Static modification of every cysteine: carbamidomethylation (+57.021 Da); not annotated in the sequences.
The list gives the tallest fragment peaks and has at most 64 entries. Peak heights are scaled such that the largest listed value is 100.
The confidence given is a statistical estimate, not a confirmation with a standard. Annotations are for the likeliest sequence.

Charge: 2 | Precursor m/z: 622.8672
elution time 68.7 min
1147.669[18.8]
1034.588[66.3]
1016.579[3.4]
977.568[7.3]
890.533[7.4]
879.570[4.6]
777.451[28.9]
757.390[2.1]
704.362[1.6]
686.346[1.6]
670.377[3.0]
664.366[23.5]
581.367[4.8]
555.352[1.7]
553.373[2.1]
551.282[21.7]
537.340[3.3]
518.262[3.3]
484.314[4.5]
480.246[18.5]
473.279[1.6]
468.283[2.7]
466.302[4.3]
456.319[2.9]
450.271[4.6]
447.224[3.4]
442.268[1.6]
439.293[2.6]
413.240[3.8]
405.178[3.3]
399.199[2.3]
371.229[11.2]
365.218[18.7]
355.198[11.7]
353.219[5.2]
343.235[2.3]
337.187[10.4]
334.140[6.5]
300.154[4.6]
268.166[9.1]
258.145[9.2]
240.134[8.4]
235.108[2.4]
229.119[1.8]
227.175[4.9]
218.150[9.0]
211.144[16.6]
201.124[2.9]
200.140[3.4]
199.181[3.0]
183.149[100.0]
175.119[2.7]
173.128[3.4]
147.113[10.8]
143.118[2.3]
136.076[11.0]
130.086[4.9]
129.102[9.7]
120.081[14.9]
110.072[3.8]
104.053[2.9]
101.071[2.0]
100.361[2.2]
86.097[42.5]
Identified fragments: 147.113 (y1 +K) | 218.150 (y2 +A) | 365.218 (y3 +F) | 480.246 (y4 +D) | 551.282 (y5 +A) | 664.366 (y6 +L) | 777.451 (y7 +L) | 890.533 (y8 +I) | 977.568 (y9 +S) | 1034.588 (y10 +G) | 1147.669 (y11 +I) | 211.144 (b2 +PI) | 268.166 (b3 +G) | 355.198 (b4 +S) | 468.283 (b5 +I) | 581.367 (b6 +L) | 129.102 (y1-H2O) | 130.086 (y1-NH3) | 200.140 (y2-H2O) | 201.124 (y2-NH3) | 1016.579 (y10-H2O) | 337.187 (b4-H2O) | 450.271 (b5-H2O) | 183.149 (a2) | 553.373 (a6) | 199.181 (int. IL-CO) | 227.175 (int. IL) | 240.134 (int. IGS-H2O) | 258.145 (int. IGS) | 300.154 (int. LAD) | 334.140 (int. ADF) | 371.229 (int. IGSI) | 405.178 (int. ADFA) | 413.240 (int. LLAD) | 447.224 (int. LADF) | 86.097 (imm. L/I) | 120.081 (imm. F)
Best hit: PIGSILLADFAK (secure, 99%)
Calculated monoisotopic mass: 1243.7176 Da
Precursor mass error: +1.8 ppm
Share of listed intensity explained: 87%
Bond coverage: 11 of 11
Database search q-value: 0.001
Residues whose order the peaks leave open: none

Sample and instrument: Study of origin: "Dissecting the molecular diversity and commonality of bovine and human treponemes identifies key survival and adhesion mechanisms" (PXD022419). The digesting enzyme was trypsin. Recorded on Q Exactive.